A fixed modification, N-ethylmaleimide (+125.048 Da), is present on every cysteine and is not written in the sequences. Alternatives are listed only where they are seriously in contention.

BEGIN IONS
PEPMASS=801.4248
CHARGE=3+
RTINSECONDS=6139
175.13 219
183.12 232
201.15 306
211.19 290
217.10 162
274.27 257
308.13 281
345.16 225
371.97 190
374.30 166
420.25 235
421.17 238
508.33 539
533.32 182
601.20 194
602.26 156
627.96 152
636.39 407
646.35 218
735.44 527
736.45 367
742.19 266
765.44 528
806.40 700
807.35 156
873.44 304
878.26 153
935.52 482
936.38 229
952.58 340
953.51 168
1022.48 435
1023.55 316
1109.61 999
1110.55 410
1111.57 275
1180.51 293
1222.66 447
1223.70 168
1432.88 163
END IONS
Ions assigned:
1109.61	y10
806.40	y7
508.33	y4
765.44	y14++
735.44	y6
935.52	y8
1222.66	y11
1022.48	y9
1110.55	y10 iso1
636.39	y5
952.58	b9-H2O
1023.55	y9 iso1
201.15	a2
873.44	b8
1180.51	b11
308.13	b3-H2O
274.27	y2
421.17	b4-H2O
936.38	y8 iso1
345.16	y3
175.13	y1
1223.70	y11 iso1
1432.88	y13
807.35	y7 iso1
Candidate sequences:
1) EVPLYVN(+0.98)GPPIISSEAVQYAVR	fairly high
Mods: deamidation on N7
Calculated mass: 2401.2529 Da
Matched intensity: 72%
Source protein: Kin of IRRE-like protein 1 (KIRREL1, Q96J84)
Protein positions: 384-405
Species: Homo sapiens
Precursor neutral mass: 2401.253 Da
Order not fixed by the main ion series: E1-G8, P10-I11

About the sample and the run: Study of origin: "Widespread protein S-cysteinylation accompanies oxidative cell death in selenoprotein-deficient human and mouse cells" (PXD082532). The study's record names Homo sapiens and Mus musculus. Experimental condition: extract: in-gel tryptic digest. The digest was prepared with trypsin. The measurements used Orbitrap Fusion Lumos as the mass spectrometer and HCD for fragmentation. Fragment masses are of low resolution, good to about 0.5 m/z.